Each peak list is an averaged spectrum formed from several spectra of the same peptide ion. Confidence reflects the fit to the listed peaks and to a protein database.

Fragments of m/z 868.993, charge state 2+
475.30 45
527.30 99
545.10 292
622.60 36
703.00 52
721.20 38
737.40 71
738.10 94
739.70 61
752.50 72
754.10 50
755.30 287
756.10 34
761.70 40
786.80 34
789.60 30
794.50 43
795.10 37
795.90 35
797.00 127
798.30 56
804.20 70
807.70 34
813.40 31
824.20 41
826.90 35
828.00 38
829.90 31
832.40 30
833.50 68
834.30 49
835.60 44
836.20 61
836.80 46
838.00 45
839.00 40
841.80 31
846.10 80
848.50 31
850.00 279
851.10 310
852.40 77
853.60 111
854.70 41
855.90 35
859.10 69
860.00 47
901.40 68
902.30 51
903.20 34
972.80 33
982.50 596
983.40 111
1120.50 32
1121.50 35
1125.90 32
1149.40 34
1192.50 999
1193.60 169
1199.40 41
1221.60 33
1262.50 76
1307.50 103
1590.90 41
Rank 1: ITNTDPIPSPIITNLK (confident, 99%)
PTMs: none | Elemental formula: C78H133N19O25 | Theoretical neutral mass: 1735.9720 Da
Explained peaks:
y4: 475.30
b5-H2O: 527.30
b5: 545.10
b7-NH3: 738.10
b7: 755.30
y7: 798.30
b8: 852.40
y9: 982.50
y9 isotope: 983.40
a11: 1121.50
b11: 1149.40
y11: 1192.50
y11 isotope: 1193.60
b12: 1262.50
y12: 1307.50
b15: 1590.90

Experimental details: The sample was taken from Schizosaccharomyces pombe. Fragmented by CID. Fragment masses are of low resolution, good to about 0.5 m/z.